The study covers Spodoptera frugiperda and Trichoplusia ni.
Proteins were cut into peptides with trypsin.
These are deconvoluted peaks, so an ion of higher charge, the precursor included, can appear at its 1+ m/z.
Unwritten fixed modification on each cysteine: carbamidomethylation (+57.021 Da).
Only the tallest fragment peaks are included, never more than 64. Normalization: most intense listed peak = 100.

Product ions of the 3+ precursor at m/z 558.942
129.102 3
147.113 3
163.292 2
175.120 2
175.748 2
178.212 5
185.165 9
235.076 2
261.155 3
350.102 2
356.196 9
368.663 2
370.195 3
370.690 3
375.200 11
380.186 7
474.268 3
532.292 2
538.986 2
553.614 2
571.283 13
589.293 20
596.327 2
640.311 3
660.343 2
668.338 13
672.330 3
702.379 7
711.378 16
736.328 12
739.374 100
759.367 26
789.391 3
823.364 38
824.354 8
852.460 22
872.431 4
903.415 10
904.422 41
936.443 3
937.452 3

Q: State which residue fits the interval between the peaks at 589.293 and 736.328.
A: The two peaks differ by 147.035; this matches methionine (M) with oxidation, residue mass 147.035.

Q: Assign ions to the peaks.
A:
| m/z | ion |
|---|---|
| 147.113 | y1 |
| 261.155 | y3 |
| 375.200 | y4 |
| 474.268 | y5 |
| 589.293 | y6 |
| 736.328 | y7 |
| 368.663 | y7++ |
| 823.364 | y8 |
| 936.443 | y9 |
| 571.283 | b5 |
| 668.338 | b6 |
| 739.374 | b7 |
| 370.195 | b7++ |
| 852.460 | b8 |
| 672.330 | y7-CH4SO |
| 759.367 | y8-CH4SO |
| 129.102 | a2 |
| 711.378 | a7 |
| 235.076 | int(SM[Oxidation]) |
| 350.102 | int(SM[Oxidation]D) |
| 937.452 | y9 iso1 |

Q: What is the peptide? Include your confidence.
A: {"VGREEPAISM[Oxidation]DVNGGK": 0.99}

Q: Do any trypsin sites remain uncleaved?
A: Count: 1. Location: after R3.